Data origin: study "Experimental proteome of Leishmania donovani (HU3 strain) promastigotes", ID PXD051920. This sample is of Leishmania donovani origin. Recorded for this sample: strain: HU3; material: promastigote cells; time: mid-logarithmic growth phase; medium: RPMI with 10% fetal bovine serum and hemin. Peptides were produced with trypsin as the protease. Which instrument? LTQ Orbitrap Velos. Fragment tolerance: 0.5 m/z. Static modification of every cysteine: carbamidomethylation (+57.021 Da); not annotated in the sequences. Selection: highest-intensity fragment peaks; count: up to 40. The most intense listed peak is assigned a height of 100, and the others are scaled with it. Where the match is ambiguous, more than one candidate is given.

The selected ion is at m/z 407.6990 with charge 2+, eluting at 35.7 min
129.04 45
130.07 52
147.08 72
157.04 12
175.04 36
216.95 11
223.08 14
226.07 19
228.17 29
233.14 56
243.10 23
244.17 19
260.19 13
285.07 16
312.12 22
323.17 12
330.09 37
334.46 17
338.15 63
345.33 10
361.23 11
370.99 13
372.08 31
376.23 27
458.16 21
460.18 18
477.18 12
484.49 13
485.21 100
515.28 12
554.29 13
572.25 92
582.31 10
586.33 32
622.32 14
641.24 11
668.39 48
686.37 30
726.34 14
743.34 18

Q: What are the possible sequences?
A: AGNSFYR
Conf.: 99%

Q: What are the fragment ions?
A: 129.04 b2, 157.04 y1-H2O, 175.04 y1, 226.07 b3-NH3, 243.10 b3, 312.12 b4-H2O, 330.09 b4, 338.15 y2, 372.08 y6 2+, 460.18 b5-NH3, 477.18 b5, 485.21 y3, 554.29 y4-H2O, 572.25 y4, 622.32 b6-H2O, 686.37 y5, 726.34 y6-NH3, 743.34 y6

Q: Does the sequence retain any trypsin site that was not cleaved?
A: There are none.

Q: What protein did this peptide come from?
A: 60S ribosomal protein L2, putative (CGC20_0305, A0A3Q8ILT7), residues 182 to 188 (not unique: other genes encoding it, 1).

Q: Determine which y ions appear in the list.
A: y1, y2, y3, y4, y5 and y6.

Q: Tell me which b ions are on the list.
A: b2, b3, b4 and b5.